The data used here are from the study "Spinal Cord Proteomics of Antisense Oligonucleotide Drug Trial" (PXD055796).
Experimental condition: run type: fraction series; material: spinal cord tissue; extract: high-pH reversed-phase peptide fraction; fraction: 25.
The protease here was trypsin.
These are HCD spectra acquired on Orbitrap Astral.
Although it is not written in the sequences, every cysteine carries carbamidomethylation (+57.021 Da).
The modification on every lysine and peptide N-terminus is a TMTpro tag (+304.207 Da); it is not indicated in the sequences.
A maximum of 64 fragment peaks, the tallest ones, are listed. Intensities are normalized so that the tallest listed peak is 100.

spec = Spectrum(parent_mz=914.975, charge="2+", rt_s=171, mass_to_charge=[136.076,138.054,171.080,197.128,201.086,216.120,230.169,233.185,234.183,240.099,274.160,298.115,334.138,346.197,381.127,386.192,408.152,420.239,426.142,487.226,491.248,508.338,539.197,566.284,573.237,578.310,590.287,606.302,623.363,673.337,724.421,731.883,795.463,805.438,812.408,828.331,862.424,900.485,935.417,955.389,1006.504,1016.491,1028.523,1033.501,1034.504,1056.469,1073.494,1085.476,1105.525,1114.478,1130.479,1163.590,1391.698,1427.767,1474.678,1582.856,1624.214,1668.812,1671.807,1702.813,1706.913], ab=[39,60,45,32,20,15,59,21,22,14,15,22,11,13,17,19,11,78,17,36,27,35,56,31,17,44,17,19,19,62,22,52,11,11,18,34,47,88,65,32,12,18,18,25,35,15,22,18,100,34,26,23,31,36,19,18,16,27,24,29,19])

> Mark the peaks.
| m/z | ion |
|---|---|
| 1105.525 | b8 |
| 420.239 | b1 |
| 935.417 | b6 |
| 578.310 | a3 |
| 1034.504 | b7 |
| 508.338 | y2 |
| 1391.698 | y11-H2O |
| 724.421 | y4 |
| 606.302 | b3 |
| 623.363 | y3 |
| 1016.491 | b7-H2O |
| 795.463 | y5 |

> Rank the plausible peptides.
DGEAEEVATN[Deamidated]GK (0.99)

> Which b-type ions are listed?
b1, b3, b6, b7 and b8.

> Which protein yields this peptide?
Protein-arginine deiminase type-2 (PADI2, Q9Y2J8), residues 55 to 66.

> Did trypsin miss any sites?
Zero.